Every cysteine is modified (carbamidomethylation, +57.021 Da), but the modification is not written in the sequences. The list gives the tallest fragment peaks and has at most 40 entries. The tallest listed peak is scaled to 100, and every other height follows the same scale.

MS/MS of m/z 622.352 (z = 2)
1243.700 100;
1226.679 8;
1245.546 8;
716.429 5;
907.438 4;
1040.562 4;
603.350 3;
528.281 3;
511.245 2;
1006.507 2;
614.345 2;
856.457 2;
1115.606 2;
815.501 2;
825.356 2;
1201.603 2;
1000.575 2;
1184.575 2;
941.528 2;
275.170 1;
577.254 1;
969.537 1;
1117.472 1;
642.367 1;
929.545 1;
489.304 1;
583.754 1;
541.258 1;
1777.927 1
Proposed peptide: KDANVINTIAGK (firm)
Modifications: none
Explained intensity: 77%
Bond coverage: 10 of 11
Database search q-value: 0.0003
Measured neutral mass: 1242.689 Da
Ions assigned:
1243.700	precursor
716.429	y7
1040.562	b10
603.350	y6
528.281	b5
511.245	b5-NH3
856.457	b8
1115.606	y11
815.501	y8
1000.575	y10
275.170	y3
969.537	b9
929.545	y9
489.304	y5

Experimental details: The sample material stems from Flavobacterium johnsoniae. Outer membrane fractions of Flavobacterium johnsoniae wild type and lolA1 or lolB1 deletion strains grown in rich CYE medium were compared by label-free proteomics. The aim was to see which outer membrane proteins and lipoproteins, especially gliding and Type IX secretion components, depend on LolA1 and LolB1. The enzyme used for digestion was trypsin. The instrument was timsTOF Pro.